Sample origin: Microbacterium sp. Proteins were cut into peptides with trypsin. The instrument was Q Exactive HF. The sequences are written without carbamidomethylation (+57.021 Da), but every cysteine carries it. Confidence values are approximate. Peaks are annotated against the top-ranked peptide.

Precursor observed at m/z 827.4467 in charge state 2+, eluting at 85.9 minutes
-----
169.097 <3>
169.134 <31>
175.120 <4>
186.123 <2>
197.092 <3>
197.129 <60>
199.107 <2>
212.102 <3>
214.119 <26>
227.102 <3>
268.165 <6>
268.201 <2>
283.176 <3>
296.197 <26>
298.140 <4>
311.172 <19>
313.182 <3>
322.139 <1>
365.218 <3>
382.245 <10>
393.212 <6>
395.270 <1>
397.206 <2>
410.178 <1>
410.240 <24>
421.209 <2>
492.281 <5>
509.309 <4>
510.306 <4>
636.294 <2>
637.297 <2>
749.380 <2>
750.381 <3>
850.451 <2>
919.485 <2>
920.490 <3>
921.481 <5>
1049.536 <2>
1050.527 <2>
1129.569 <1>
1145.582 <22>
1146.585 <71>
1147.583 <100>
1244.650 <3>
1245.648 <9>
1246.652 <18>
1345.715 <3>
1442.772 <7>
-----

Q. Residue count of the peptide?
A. The peptide has 15 residues.

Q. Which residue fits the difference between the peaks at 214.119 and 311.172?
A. For a gap of 97.053, the match is proline (P), with residue mass 97.053.

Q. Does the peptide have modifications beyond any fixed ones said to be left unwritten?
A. Nope.

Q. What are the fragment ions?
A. y1 at 175.120; a2 at 186.123; b2-NH3 at 197.092; b2 at 214.119; a3 at 283.176; PVV internal at 296.197; PEA internal at 298.140; b3 at 311.172; a4 at 382.245; b4-NH3 at 393.212; VPEA internal at 397.206; b4 at 410.240; b5-NH3 at 492.281; b5 at 509.309; y5 at 636.294; y6 at 749.380; y8 at 919.485; y10 at 1145.582; y11 at 1244.650

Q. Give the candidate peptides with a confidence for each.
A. {"VNPVVPEAVLMVCAR": "near certain, 99%"}

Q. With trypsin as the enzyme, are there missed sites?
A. It has none.

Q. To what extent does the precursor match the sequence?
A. Calc. m/z 827.4444, error +2.8 ppm.

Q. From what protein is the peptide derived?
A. Fumarate hydratase class II (fumC, A0AAD3X3T4, Microbacterium maritypicum), residues 321 to 335; the same sequence is also encoded elsewhere (other genes: 1).

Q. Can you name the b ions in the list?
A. b2, b3, b4 and b5.